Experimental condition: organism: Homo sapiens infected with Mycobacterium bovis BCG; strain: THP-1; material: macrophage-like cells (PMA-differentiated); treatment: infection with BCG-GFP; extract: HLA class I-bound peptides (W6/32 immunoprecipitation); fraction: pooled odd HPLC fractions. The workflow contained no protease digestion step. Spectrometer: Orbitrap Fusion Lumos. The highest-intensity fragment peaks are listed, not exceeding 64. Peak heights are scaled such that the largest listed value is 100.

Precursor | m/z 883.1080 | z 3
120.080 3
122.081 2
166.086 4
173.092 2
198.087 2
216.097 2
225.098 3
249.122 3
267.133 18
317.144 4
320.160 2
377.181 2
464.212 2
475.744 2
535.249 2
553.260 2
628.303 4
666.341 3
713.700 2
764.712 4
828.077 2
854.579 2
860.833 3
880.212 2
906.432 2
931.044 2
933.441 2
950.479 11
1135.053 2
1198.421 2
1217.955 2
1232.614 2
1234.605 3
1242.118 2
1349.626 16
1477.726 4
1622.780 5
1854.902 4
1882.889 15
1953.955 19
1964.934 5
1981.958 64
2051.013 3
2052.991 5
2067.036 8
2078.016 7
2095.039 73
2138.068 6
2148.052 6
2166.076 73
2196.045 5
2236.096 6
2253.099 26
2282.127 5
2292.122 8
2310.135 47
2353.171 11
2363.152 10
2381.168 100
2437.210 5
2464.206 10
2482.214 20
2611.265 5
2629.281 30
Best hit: SHQKRTPDFHDKYGNAVLASGATF
Match confidence: 95%
Could also be: none in contention
PTMs: none
Theoretical neutral mass: 2646.2939 Da
Intensity explained: 87%
Cleavages seen: 14 of 23
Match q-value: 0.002
Measured neutral mass: 2646.302 Da
Residues the ladder does not order: S1-H2, Q3-D8, F9-H10, Y13-N15
Peak identities:
y1	166.086
y2	267.133
y6	553.260
y7	666.341
b2	225.098
b8	950.479
b8++	475.744
b10	1234.605
b11	1349.626
b12	1477.726
b15++	906.432
b16	1882.889
b17	1981.958
b18	2095.039
b19	2166.076
b20	2253.099
b21	2310.135
b22	2381.168
b23	2482.214
y2-H2O	249.122
y3-H2O	320.160
y4-H2O	377.181
y5-H2O	464.212
y6-H2O	535.249
b13-H2O	1622.780
b17-NH3	1964.934
b18-NH3	2078.016
b19-H2O	2148.052
b20-NH3	2236.096
b21-H2O	2292.122
b22-H2O	2363.152
b23-H2O	2464.206
b23-H2O++	1232.614
a16	1854.902
a17	1953.955
a18	2067.036
a21	2282.127
a22	2353.171
int AT	173.092
int ASG-H2O	198.087
int ASG	216.097
int SGAT	317.144
imm(F)	120.080